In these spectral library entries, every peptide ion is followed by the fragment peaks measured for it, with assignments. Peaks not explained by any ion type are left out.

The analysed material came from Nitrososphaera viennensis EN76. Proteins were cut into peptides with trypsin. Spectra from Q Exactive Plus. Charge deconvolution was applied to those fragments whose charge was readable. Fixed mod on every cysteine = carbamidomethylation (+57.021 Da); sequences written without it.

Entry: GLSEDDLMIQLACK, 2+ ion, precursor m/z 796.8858
129.102	282	y1-H2O
130.087	70	y1-NH3
133.043	54	imm(C(cam))
143.118	999	a2
147.113	257	y1
171.113	502	b2
173.129	43	internal-LS-CO
189.087	129	internal-SE-CO
199.071	58	internal-SE-H2O
201.123	58	internal-LS
217.083	370	internal-SE
232.076	40	internal-AC
240.134	225	b3-H2O
242.151	91	internal-IQ
258.145	162	b3
307.143	762	y2
332.109	263	internal-SED
369.175	54	b4-H2O
378.182	573	y3
447.136	187	internal-SEDD
484.205	40	b5-H2O
491.265	530	y4
599.232	75	b6-H2O
602.298	253	y5-NH3
619.321	574	y5
732.410	785	y6
863.445	867	y7
976.526	290	y8
1091.559	200	y9
1206.591	350	y10
1422.663	249	y12
Estimated confidence: 99%

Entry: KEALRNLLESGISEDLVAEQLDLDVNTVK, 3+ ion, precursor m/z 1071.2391
258.145	20	b2
329.144	30	internal-AEQ
332.109	67	internal-SED
445.192	45	internal-ISED
461.274	126	y4
560.340	156	y5
675.366	127	y6
788.448	100	y7
819.912	25	b15-NH3++
828.436	364	b15++
903.479	421	y8
938.579	47	b8
1016.562	361	y9
1067.616	162	b9
1127.609	39	y10-NH3
1144.619	312	y10
1154.646	35	b10
1211.679	43	b11
1273.668	451	y11
1327.693	142	y12-NH3
1344.702	999	y12
1443.762	335	y13
1768.938	508	b16
1868.011	212	b17
Estimated confidence: 99%

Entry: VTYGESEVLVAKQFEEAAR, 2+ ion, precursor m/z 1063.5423
175.119	36	y1
183.112	17	b2-H2O
317.192	33	y3
350.135	27	internal-YGE
446.238	32	y4
748.315	84	b7-H2O
766.318	96	b7
850.403	143	y7
865.393	34	b8
963.491	59	y17++
978.501	265	y8
1049.537	529	y9
1055.020	31	precursor-NH3++
1261.691	579	y11
1360.752	168	y12
1489.798	65	y13
1576.829	177	y14
2126.073	999	precursor
Estimated confidence: 99%

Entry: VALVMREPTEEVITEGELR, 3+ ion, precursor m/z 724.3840
157.133	10	internal-AL-CO
171.113	403	b2
175.119	136	y1
185.129	29	internal-AL
185.164	112	internal-LV-CO
187.144	15	internal-IT-CO
197.128	14	internal-IT-H2O
213.160	62	internal-LV
215.140	20	internal-IT
231.098	27	internal-TE
284.197	307	b3
288.202	246	y2
355.270	18	a4
383.265	32	b4
417.246	20	y3
429.201	10	internal-EGEL
457.193	27	internal-EPTE
474.267	393	y4
563.797	27	b10++
603.309	326	y5
628.313	17	b11++
670.410	25	b6
704.358	999	y6
799.453	140	b7
817.440	788	y7
829.418	13	y14++
916.504	186	y8
935.471	15	y16-H2O++
944.474	230	y16++
979.544	13	b9-H2O
1027.520	23	y18-H2O++
1036.544	72	y18++
1045.552	48	y9
1126.593	154	b10
1156.572	42	y10-H2O
1174.594	28	y10
1227.638	16	a11
1255.632	553	b11
1354.688	259	b12
1372.708	21	y12
1788.885	237	y15
2001.034	448	y17
Estimated confidence: 99%